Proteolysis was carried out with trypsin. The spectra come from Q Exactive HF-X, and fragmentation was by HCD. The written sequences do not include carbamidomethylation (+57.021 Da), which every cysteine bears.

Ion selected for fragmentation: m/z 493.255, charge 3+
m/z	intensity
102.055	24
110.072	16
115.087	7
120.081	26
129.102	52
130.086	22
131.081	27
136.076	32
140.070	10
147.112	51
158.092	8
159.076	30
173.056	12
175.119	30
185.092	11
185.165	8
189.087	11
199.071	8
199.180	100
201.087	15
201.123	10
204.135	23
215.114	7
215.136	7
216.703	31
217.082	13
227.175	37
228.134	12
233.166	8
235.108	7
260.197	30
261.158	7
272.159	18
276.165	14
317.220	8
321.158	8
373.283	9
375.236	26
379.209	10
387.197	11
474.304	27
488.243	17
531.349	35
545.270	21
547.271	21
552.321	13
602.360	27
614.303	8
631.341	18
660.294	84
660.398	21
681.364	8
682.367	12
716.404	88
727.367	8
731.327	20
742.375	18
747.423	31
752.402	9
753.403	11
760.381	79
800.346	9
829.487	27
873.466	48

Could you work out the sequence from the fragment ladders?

Precursor m/z 493.255, charge 3+, neutral mass 1476.743 Da.

y-ion ladder, read starting at the C-terminus, from H2O plus a proton (19.018):
y1 147.112: +128.094 = K
y2 260.197: +113.085 = L/I
y3 373.283: +113.086 = L/I
y5 531.349: +158.066 = possibly A + S, or G + T
y6 660.398: +129.049 = E
y7 747.423: +87.025 = S
MH+ minus the last y ion: 730.33 = a gap, left open

We read the b series from the N-terminus, starting from a proton (1.007):
b 387.197: +386.190 = a gap, left open
b 488.243: +101.046 = T
b 545.270: +57.027 = G
b 660.294: +115.024 = D
b 731.327: +71.033 = A

Together the steps give (386.190 Da)TGDASE(158.066 Da)LLK, with each open stretch written as its mass. Each L may be isoleucine.

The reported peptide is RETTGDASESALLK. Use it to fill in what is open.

386.190 Da is RET, whose residues add up to 386.191.
158.066 Da is SA, whose residues add up to 158.069.
The whole peptide comes to 1476.742 Da, against 1476.743 measured.

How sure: 99%
Interpreted peaks: 660.294 -> b6 | 129.102 -> y1-H2O | 147.112 -> y1 | 531.349 -> y5 | 747.423 -> y7 | 260.197 -> y2 | 102.055 -> imm E | 130.086 -> y1-NH3 | 545.270 -> b5 | 660.398 -> y6 | 731.327 -> b7 | 272.159 -> SAL internal | 488.243 -> b4 | 387.197 -> b3 | 800.346 -> b8-H2O | 373.283 -> y3